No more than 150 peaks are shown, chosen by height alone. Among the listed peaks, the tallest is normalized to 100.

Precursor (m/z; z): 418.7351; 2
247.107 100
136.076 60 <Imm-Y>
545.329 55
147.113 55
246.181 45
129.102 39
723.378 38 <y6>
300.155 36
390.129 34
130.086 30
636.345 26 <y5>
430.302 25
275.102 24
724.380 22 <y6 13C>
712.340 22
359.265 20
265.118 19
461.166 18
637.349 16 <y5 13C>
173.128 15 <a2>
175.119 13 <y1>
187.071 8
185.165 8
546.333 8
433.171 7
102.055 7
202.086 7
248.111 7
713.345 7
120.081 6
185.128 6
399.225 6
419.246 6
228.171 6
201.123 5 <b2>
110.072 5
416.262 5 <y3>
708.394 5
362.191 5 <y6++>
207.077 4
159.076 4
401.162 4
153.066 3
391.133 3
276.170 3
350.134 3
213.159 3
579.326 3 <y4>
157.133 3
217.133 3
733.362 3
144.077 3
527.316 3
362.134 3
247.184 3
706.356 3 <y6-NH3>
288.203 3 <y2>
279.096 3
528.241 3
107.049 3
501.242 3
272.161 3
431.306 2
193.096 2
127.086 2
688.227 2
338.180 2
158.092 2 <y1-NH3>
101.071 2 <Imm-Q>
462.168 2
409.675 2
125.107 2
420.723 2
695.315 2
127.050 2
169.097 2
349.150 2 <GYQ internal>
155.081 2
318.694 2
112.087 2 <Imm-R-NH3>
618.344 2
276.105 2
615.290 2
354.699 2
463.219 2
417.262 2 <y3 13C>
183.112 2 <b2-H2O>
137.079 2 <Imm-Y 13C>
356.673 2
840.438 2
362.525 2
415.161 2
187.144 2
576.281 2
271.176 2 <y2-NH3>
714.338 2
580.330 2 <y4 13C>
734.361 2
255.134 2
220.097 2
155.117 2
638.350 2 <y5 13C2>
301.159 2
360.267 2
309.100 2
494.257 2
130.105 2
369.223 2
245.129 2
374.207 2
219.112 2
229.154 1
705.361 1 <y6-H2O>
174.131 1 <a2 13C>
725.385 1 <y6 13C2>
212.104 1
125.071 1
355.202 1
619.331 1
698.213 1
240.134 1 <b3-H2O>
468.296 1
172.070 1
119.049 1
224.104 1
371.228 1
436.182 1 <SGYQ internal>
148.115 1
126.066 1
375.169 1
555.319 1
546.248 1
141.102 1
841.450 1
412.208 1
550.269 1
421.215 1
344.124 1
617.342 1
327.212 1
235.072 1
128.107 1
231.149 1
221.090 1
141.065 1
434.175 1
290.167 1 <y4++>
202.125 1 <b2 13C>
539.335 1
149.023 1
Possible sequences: {"LSGYQLR": "98%"}
Molecular formula: C37H61N11O11 | Monoisotopic mass: 835.4552 Da | Bonds covered: 6 of 6 | Observed mass: 835.456 Da | Order not fixed by the main ion series: none

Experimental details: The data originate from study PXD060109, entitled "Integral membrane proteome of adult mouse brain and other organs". In terms of species, the sample is from Mus musculus. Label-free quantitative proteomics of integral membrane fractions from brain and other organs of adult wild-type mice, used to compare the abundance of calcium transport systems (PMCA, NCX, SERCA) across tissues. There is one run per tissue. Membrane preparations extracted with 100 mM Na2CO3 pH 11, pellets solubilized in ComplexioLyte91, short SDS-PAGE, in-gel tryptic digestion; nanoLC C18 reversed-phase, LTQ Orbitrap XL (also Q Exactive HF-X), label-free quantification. Experimental condition: genotype: wild type; material: kidney; extract: integral membrane fraction (carbonate-extracted); time: adult. Enzymatic digestion was performed using trypsin.